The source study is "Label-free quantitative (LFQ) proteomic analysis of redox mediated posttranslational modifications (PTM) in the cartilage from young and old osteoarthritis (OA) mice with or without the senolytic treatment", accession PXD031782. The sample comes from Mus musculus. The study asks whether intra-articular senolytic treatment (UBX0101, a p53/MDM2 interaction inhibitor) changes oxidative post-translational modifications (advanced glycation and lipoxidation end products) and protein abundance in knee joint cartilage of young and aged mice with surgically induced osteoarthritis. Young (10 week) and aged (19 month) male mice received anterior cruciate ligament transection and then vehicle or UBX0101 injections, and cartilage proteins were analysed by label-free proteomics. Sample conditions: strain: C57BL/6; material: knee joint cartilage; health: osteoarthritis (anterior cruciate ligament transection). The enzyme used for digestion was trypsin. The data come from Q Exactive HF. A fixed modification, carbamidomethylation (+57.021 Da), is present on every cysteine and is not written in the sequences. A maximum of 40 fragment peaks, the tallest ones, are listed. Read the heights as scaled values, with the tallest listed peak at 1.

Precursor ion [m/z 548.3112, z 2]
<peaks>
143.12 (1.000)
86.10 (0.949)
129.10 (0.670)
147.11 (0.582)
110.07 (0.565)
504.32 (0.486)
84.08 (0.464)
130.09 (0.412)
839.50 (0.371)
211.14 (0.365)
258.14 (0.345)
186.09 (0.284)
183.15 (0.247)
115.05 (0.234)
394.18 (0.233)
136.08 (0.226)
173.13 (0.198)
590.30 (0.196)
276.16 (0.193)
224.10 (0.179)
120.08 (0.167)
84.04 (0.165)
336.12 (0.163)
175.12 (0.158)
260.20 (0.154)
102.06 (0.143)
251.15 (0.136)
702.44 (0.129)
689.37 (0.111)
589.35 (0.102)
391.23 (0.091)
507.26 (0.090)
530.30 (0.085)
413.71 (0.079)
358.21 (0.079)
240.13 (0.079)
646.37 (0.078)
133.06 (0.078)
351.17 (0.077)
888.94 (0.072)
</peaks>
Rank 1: [Carbamyl]-AAAHLTVIEK
Estimated probability: 0.80
Precursor neutral mass: 1094.608 Da
Fragment annotation:
84.04	immonium E-18
84.08	immonium K-17
86.10	immonium L/I
102.06	immonium E
110.07	immonium H
115.05	b1
129.10	y1-18
130.09	y1-17
147.11	y1
186.09	b2
251.15	int(HL)
258.14	y2-18
276.16	y2
394.18	b4
507.26	b5
589.35	y5
590.30	b6-18
689.37	b7-18
702.44	y6
839.50	y7